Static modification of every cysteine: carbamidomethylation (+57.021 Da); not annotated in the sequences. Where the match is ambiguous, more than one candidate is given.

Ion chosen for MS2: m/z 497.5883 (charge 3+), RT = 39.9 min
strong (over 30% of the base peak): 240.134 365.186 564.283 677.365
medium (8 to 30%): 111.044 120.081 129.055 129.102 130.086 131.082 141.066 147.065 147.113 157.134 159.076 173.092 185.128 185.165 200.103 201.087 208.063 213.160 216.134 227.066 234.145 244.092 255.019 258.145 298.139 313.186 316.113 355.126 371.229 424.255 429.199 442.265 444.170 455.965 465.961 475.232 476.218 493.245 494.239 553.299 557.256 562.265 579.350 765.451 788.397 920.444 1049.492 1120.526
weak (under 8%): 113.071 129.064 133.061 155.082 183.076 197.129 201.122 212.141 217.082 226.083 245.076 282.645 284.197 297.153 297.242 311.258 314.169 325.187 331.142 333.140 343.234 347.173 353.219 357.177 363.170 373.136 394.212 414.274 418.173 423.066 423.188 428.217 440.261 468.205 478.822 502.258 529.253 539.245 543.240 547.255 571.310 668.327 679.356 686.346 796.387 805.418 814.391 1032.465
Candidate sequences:
  GTVLAEDQLAQMSK, secure
PTMs: none | Elemental formula: C62H107N17O23S | Precursor mass error: -1.1 ppm | Share of listed intensity explained: 78% | Bonds covered: 12 of 13 | Precursor neutral mass: 1489.743 Da | Order not shown by the fragments: G1-T2
Annotation:
129.102,y1-H2O
130.086,y1-NH3
131.082,a2
141.066,b2-H2O
147.113,y1
157.134,int(LA-CO)
159.076,b2
173.092,int(AE-CO)
183.076,int(AE-H2O)
185.128,int(LA)
185.165,int(VL-CO)
200.103,int(AQ)
201.087,int(AE)
201.122,int(TV)
213.160,int(VL)
216.134,y2-H2O
217.082,int(ED-CO)
227.066,int(ED-H2O)
234.145,y2
240.134,b3-H2O
244.092,int(DQ)
245.076,int(ED)
258.145,b3
282.645,y5++
284.197,int(VLA)
313.186,int(QLA)
314.169,int(LAE)
316.113,int(AED)
331.142,int(AQM)
343.234,a4
347.173,y3-H2O
353.219,b4-H2O
355.126,int(EDQ-H2O)
357.177,int(DQL)
365.186,y3
371.229,b4
373.136,int(EDQ)
394.212,y7-H2O++
414.274,a5
418.173,int(AQMS)
424.255,b5-H2O
428.217,int(DQLA)
429.199,int(LAED)
442.265,b5
444.170,int(AEDQ)
475.232,y4-H2O
476.218,y4-NH3
493.245,y4
547.255,y5-NH3
553.299,b6-H2O
564.283,y5
571.310,b6
668.327,b7-H2O
677.365,y6
686.346,b7
788.397,y7-NH3
796.387,b8-H2O
805.418,y7
814.391,b8
920.444,y8
1032.465,y9-NH3
1049.492,y9
1120.526,y10

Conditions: organism=Homo sapiens. Proteolysis was carried out with trypsin. Fragmentation technique: HCD.